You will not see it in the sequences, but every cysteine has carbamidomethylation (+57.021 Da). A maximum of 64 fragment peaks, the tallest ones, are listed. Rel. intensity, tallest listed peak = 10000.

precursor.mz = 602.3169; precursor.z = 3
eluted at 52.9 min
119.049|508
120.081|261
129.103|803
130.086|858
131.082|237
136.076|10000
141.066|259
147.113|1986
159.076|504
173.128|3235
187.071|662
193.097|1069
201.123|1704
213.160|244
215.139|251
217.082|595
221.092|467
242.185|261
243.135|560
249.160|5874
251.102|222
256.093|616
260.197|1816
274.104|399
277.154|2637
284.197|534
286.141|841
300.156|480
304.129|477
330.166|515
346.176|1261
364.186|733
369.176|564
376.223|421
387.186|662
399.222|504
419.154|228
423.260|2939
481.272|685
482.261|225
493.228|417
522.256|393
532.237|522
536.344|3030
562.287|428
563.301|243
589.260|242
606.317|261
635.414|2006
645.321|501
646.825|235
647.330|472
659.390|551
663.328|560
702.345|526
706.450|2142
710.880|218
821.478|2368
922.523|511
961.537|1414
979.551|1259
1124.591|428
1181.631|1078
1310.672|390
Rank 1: LYSLEGYGTDAVIYIK (confident)
Modifications: none
Elemental formula: C85H129N17O26
Mass error: -0.3 ppm
Backbone bonds with an ion: 12 of 15
Taxon: Homo sapiens
Annotated peaks:
y1-H2O: 129.103
y1-NH3: 130.086
int(GT-CO): 131.082
imm Y: 136.076
int(GT-H2O): 141.066
y1: 147.113
int(GT): 159.076
int(SL-CO): 173.128
int(EG): 187.071
int(GY-CO): 193.097
int(SL): 201.123
int(VI): 213.160
int(LE-CO): 215.139
int(TD): 217.082
int(GY): 221.092
y2-H2O: 242.185
int(LE): 243.135
a2: 249.160
int(YS): 251.102
int(GTD-H2O): 256.093
y2: 260.197
int(GTD): 274.104
b2: 277.154
int(AVI): 284.197
int(DAV): 286.141
int(LEG): 300.156
int(SLE): 330.166
b3-H2O: 346.176
b3: 364.186
int(VIY): 376.223
int(SLEG): 387.186
int(DAVI): 399.222
y3: 423.260
y9-H2O²⁺: 481.272
int(YSLE): 493.228
y4: 536.344
y10-NH3²⁺: 563.301
b5: 606.317
y5: 635.414
b6-H2O: 645.321
y6: 706.450
y7: 821.478
y8: 922.523
y9-H2O: 961.537
y9: 979.551
y10-H2O: 1124.591
y12-H2O: 1310.672

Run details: The sample was obtained from Homo sapiens. The digesting enzyme was trypsin. The fragmentation method was HCD.